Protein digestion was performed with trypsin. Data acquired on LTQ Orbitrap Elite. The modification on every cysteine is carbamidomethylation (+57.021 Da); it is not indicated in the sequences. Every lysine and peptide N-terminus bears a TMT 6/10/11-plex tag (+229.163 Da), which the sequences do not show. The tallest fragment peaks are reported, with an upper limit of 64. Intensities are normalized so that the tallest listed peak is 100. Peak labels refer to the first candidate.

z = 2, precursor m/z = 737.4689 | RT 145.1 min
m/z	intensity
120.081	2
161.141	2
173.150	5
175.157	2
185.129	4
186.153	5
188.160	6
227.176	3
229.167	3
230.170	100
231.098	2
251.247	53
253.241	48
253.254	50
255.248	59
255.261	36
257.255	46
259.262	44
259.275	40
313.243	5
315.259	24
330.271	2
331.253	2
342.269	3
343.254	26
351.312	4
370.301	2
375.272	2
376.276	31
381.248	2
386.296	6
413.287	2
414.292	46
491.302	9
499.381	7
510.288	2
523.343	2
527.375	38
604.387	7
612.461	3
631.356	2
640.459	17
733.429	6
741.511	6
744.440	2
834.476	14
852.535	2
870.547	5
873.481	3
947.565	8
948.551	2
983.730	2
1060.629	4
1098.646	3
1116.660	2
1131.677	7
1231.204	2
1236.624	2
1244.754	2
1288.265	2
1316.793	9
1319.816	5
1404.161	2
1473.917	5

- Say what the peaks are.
  230.170 cleaved tag | 315.259 a1 | 343.254 b1 | 376.276 y1 | 386.296 a2 | 414.292 b2 | 491.302 y2 | 499.381 a3 | 527.375 b3 | 604.387 y3 | 612.461 a4 | 640.459 b4 | 733.429 y4 | 741.511 b5 | 834.476 y5 | 852.535 b6-H2O | 870.547 b6 | 947.565 y6 | 1131.677 y8

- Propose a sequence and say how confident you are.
  IALITEIDK, probability 99%